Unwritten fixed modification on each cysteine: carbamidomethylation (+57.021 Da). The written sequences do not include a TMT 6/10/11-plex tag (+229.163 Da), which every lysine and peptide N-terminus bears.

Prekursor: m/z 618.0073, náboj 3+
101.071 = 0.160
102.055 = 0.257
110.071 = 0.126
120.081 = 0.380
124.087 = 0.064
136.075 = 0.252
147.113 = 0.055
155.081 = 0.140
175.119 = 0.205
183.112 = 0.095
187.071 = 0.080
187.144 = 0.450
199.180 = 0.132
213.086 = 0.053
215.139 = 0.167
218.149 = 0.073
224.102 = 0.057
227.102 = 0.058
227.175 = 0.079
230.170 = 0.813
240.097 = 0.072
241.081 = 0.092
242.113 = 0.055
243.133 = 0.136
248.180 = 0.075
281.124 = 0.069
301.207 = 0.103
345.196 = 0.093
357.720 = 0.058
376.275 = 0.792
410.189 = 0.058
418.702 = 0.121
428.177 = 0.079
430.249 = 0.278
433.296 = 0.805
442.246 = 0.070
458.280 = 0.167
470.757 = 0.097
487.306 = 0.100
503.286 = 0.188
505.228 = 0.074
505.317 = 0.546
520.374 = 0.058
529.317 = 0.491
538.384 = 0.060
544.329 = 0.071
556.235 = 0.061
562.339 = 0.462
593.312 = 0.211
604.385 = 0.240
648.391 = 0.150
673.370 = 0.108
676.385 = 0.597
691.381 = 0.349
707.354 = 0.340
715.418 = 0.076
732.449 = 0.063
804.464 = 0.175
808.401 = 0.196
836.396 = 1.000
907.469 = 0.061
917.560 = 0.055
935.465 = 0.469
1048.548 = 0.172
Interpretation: AEYNEVLLEEGK
Confidence: very strong
Elemental formula: C77[13C]8H136N16[15N]2O27
Calculated monoisotopic mass: 1851.0031 Da
Explained intensity: 56%
Backbone bonds with an ion: 11 of 11
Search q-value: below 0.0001
Organism: Mus musculus
Neutral mass: 1851.000 Da
Peaks accounted for: 102.055 -> imm(E) | 136.075 -> imm(Y) | 187.071 -> internal-EG | 199.180 -> internal-LL-28 | 215.139 -> internal-LE-28 | 227.175 -> internal-LL | 230.170 -> tag ion | 243.133 -> internal-LE | 301.207 -> b1 | 376.275 -> y1 | 430.249 -> b2 | 433.296 -> y2 | 544.329 -> y3-18 | 562.339 -> y3 | 593.312 -> b3 | 673.370 -> y4-18 | 691.381 -> y4 | 707.354 -> b4 | 804.464 -> y5 | 808.401 -> a5 | 836.396 -> b5 | 907.469 -> a6 | 935.465 -> b6 | 1048.548 -> b7

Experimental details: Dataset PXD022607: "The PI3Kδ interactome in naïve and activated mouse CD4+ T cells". The sample comes from Mus musculus. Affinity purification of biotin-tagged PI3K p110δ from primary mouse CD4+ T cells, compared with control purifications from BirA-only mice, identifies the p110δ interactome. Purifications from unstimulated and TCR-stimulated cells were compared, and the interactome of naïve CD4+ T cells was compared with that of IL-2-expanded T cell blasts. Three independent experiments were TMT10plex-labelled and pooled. Sample details: material: CD4+ T cell blasts; extract: streptavidin affinity purification; mixed: p110δ-AviTag vs control pull-down, unstimulated vs TCR-stimulated. The digest was prepared with trypsin. Which instrument and fragmentation? Q Exactive Plus and HCD.